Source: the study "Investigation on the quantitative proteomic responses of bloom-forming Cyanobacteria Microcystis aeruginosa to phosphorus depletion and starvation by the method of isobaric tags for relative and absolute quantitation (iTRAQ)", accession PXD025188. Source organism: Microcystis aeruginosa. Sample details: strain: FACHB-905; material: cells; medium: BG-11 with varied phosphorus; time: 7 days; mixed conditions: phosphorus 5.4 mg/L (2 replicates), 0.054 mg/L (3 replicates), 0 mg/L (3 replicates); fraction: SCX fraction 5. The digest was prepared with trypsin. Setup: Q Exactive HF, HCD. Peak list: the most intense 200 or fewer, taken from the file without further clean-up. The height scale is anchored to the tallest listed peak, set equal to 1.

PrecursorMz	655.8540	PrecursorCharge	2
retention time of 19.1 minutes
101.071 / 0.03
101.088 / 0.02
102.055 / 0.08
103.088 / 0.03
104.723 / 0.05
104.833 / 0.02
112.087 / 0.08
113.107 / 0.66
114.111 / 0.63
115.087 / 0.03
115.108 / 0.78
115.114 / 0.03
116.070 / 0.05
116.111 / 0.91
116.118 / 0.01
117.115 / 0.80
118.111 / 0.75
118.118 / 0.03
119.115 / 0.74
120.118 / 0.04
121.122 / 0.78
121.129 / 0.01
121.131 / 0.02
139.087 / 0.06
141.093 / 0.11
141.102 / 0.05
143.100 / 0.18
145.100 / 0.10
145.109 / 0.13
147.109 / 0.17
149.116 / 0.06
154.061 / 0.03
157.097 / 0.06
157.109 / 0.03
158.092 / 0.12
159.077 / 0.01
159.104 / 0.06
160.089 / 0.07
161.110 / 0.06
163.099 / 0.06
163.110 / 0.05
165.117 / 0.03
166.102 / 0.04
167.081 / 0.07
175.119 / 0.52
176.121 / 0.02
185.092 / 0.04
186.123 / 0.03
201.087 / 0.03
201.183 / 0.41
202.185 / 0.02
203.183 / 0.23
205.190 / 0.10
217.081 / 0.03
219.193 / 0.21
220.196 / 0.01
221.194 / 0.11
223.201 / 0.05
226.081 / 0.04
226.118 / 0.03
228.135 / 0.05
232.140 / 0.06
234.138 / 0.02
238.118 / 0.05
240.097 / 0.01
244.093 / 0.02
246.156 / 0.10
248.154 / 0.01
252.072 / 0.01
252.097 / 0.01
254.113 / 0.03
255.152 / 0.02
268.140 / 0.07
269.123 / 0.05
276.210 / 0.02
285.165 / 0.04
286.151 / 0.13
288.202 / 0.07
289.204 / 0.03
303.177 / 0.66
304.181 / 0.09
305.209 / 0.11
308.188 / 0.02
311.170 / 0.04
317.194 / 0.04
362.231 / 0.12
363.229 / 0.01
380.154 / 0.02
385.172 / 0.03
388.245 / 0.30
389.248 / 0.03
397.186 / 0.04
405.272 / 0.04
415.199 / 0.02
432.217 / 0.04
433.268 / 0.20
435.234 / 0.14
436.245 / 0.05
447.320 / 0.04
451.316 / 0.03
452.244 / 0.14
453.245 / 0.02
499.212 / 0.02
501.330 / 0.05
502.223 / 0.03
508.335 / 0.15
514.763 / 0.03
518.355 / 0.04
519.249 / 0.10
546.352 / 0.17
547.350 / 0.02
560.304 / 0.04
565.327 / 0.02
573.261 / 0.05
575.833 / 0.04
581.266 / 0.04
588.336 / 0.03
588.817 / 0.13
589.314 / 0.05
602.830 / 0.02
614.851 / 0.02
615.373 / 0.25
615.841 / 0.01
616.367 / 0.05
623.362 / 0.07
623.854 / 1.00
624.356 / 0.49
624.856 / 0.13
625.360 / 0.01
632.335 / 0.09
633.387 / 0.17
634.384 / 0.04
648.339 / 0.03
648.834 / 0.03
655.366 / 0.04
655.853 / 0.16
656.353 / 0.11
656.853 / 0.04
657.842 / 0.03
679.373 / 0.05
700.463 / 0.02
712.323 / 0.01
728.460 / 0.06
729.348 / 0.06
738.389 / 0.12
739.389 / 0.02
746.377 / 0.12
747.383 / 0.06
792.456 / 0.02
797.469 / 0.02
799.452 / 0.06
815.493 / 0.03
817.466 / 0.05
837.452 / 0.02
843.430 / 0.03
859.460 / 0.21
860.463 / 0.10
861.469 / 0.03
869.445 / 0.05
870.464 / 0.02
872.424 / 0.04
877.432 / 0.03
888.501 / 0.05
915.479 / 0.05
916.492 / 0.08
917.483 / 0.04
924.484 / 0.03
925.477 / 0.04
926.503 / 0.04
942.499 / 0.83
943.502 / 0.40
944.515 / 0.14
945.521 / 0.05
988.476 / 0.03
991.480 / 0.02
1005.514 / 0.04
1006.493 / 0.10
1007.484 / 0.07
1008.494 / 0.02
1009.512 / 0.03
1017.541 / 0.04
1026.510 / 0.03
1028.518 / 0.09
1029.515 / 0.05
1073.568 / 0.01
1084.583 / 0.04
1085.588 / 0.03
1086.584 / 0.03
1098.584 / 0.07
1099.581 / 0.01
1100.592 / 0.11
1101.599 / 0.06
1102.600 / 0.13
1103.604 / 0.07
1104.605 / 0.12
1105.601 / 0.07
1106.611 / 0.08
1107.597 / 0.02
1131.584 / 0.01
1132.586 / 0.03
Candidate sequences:
- [+304.2054]-M[+15.9949]LNLSEQR, probability 0.99
Formula: C47[13C]7H95N16[15N]O18S; Calculated monoisotopic mass: 1309.6967 Da; Error: -2.5 ppm; Bond coverage: 7 of 7; Protein's organism: Microcystis aeruginosa; Observed mass: 1309.693 Da
Peak annotations: y1 (175.119), y2 (303.177), y3 (432.217), y4 (519.249), y5 (632.335), y6 (746.377), y7 (859.460), b1 (452.244), b2 (565.327), b3 (679.373), b4 (792.456), y1-H2O (157.109), y1-NH3 (158.092), y2-H2O (285.165), y2-NH3 (286.151), y4-NH3 (502.223), y6-NH3 (729.348), b2-CH4SO (501.330), b3-CH4SO (615.373), b4-CH4SO (728.460), b5-CH4SO (815.493), precursor-CH4SO++ (623.854), precursor++ (655.853), imm. Q (101.071), imm. E (102.055), imm. R-NH3 (112.087), intact tag (305.209), reporter (113.107), reporter (114.111), reporter (115.108), reporter (115.114), reporter (116.111), reporter (116.118), reporter (117.115), reporter (118.111), reporter (118.118), reporter (119.115), reporter (120.118), reporter (121.122), y1 iso1 (176.121), y2 iso1 (304.181), b1 iso1 (453.245), precursor-CH4SO++ iso1 (624.356), precursor-CH4SO++ iso2 (624.856), precursor-CH4SO++ iso3 (625.360), precursor++ iso1 (656.353), precursor++ iso2 (656.853), y6 iso1 (747.383), y7 iso1 (860.463), y7 iso2 (861.469)